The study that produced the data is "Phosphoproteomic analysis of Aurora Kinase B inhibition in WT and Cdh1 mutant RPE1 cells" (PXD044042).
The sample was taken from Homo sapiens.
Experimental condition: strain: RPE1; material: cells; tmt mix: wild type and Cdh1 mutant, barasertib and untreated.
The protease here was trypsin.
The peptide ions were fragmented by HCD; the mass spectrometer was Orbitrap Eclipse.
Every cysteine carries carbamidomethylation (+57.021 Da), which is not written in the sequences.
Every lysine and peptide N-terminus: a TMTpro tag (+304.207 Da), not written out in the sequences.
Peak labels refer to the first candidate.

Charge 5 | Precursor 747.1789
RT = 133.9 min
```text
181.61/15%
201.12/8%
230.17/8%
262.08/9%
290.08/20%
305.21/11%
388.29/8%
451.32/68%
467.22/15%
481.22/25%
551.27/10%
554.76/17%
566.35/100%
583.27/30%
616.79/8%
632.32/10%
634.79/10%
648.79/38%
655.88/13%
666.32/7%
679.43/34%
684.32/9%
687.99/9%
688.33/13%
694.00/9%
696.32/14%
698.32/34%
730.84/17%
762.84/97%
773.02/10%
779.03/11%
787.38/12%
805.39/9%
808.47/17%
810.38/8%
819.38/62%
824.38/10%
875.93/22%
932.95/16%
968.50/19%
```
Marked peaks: y1 = 451.32, y2 = 566.35, y3 = 679.43, y4 = 808.47, y5 = 968.50, b3 = 696.32, b4 = 824.38, b5++ = 481.22, b6++ = 554.76, b7++ = 583.27, b8++ = 648.79, b9++ = 698.32, b10++ = 762.84, b11++ = 819.38, b12++ = 875.93, b13++ = 932.95, b3-CH4SO = 632.32, b11-H2O++ = 810.38, internal-SL = 201.12, internal-CE-CO = 262.08, internal-CE = 290.08, whole tag = 305.21
First choice: EM(ox)DQHFGMVELLNNTANSLLSVCEIDK
Est. probability: 99%
Alternatives: -
Formula: C147[13C]14H261N37[15N]4O53S3 | Calculated mass: 3730.8502 Da | Cleavages seen: 16 of 26 | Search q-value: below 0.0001 | Protein: Dystonin (DST, Q03001) | Residues: 5003-5029 | Species: Homo sapiens | Order not shown by the fragments: E1-D3, N14-V22